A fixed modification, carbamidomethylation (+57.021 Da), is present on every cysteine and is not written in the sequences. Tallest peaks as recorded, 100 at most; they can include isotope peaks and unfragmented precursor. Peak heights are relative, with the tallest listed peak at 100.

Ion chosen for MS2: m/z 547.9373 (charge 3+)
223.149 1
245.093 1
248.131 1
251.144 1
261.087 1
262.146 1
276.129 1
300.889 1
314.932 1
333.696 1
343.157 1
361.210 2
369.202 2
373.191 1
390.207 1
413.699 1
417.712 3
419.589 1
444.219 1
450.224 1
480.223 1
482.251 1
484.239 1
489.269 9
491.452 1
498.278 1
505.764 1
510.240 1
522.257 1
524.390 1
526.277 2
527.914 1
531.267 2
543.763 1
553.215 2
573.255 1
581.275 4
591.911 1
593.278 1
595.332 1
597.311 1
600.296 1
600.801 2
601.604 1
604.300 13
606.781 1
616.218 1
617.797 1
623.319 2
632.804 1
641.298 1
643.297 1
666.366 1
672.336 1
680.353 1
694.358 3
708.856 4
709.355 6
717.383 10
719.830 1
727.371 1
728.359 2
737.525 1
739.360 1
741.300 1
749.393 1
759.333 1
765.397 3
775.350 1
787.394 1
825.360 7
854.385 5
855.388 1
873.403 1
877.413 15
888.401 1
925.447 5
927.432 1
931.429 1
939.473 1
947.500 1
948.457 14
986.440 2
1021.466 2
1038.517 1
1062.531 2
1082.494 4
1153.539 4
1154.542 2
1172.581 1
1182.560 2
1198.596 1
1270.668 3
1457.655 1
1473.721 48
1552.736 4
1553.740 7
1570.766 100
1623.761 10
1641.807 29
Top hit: APGFAHLACIDQVSR (firm)
Mods: only the fixed ones
Molecular formula: C71H112N22O21S
Precursor mass error: -11.7 ppm
Share of listed intensity explained: 75%
Backbone bonds with an ion: 13 of 14
Taxon: Periconia digitata
Stretches of unproven order: S14-R15
Peak labels: {"262.146": "y2", "343.157": "internal DQV", "361.210": "y3", "373.191": "b4", "444.219": "b5", "489.269": "y4", "510.240": "internal PGFAH", "522.257": "y9-H2O²⁺", "531.267": "y9²⁺", "581.275": "b6", "604.300": "y5", "632.804": "b12-NH3²⁺", "641.298": "b12²⁺", "666.366": "a7", "694.358": "b7", "708.856": "y12²⁺", "709.355": "y12²⁺ 13C", "717.383": "y6", "728.359": "y13-H2O²⁺", "765.397": "b8", "877.413": "y7", "925.447": "b9", "931.429": "y8-NH3", "948.457": "y8", "1038.517": "b10", "1153.539": "b11", "1154.542": "b11 13C", "1198.596": "y10", "1473.721": "y13", "1552.736": "y14-H2O", "1553.740": "y14-NH3", "1570.766": "y14", "1641.807": "prec"}

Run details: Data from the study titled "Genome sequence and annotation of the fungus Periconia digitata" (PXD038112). The sample derives from Periconia digitata. Mycelium ground in liquid nitrogen, sequential Tris/NaCl/urea/guanidine extraction, reduction, alkylation, trypsin digestion, C18 cleanup; nanoUHPLC timsTOF Pro PASEF DDA, Aurora C18 column, 57 min gradient. Conditions of this sample: strain: Y3 (CNCM I-4278); material: mycelium. Protein digestion was performed with trypsin. The instrument was timsTOF Pro.